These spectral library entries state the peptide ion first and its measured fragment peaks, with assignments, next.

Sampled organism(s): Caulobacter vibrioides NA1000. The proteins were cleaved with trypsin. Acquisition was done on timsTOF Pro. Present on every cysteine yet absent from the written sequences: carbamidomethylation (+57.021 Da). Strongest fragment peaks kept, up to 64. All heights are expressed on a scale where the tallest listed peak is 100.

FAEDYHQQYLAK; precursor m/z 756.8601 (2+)
218.154	3	y2
220.116	3	?
251.106	3	?
311.141	3	?
374.126	4	?
409.135	2	?
419.676	3	?
420.195	2	?
427.174	2	?
431.229	2	?
442.196	2	?
460.164	2	?
463.185	10	b4
465.199	2	?
470.680	3	?
494.293	9	y4
510.217	3	b8++
511.197	2	?
565.738	3	?
577.753	2	?
578.073	2	?
578.259	3	?
580.245	3	?
581.222	3	?
583.232	3	b9-NH3++
583.283	6	y9++
592.254	3	?
600.258	2	?
622.351	7	y5
622.362	5	?
625.789	3	?
627.240	3	?
634.288	3	?
635.804	3	?
644.318	4	?
647.805	9	y10++
648.787	3	?
671.338	2	?
679.864	5	?
683.315	8	y11++
683.343	9	?
683.827	6	?
688.316	3	?
703.287	3	?
704.291	3	?
728.865	2	?
734.356	2	?
750.413	14	y6
758.863	11	?
763.313	16	b6
863.362	2	?
873.362	2	b7-H2O
887.476	6	y7
891.365	6	b7
1051.523	4	?
1051.553	4	?
1165.572	2	y9
1166.549	2	?
1267.567	4	?
1294.612	23	y10
1295.554	2	b10
1298.580	3	?
1495.691	23	?
1512.714	100	parent
Confidence: 99%